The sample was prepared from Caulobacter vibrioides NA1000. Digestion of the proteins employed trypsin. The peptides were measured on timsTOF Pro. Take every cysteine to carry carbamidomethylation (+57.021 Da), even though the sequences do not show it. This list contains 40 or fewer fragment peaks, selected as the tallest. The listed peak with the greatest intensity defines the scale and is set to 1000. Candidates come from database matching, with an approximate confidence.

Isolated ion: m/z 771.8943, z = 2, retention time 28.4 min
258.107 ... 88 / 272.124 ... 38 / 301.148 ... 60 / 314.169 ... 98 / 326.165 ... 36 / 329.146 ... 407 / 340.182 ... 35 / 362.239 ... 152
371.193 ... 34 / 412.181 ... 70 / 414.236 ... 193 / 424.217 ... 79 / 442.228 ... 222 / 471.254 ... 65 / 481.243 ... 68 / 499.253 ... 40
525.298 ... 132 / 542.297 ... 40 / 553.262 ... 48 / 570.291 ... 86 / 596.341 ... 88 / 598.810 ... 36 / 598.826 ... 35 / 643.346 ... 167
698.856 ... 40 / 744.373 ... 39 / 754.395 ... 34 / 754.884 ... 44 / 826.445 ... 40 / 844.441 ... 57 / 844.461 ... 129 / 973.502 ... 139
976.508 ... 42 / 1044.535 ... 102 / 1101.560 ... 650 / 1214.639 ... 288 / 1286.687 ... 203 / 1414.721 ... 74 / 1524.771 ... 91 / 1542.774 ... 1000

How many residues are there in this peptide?
Residues: 15.

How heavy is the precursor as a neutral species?
The m/z less the proton mass (1.00728), all multiplied by 2, is 1541.774 Da.

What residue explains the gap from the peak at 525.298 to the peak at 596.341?
The match is alanine (A): gap 71.043, residue mass 71.037.

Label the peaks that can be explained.
362.24 y3 +SKK, 525.30 y4 +Y, 596.34 y5 +A, 844.46 y7 +TF, 973.50 y8 +E, 1044.54 y9 +A, 1101.56 y10 +G, 1214.64 y11 +L, 643.35 y12++ +A, 1414.72 y13 +E, 258.11 b3 +GAE, 329.15 b4 +A, 442.23 b5 +L, 499.25 b6 +G, 570.29 b7 +A, 826.45 y7-H2O, 598.83 y11-H2O++, 698.86 y13-H2O++, 424.22 b5-H2O, 481.24 b6-H2O, 414.24 a5, 471.25 a6, 542.30 a7, 1542.77 p, 272.12 int AEA, 314.17 int EAL, 371.19 int EALG

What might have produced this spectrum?
#1 GAEALGAETFAYSKK 99%

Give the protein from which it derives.
PHB granule-associated protein, phasin2 (CCNA_02242, A0A0H3CBK2), residues 57 to 71.

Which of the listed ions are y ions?
y3, y4, y5, y7, y8, y9, y10, y11, y12 and y13.

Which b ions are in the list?
b3, b4, b5, b6 and b7.

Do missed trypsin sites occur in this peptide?
n = 1; after K14.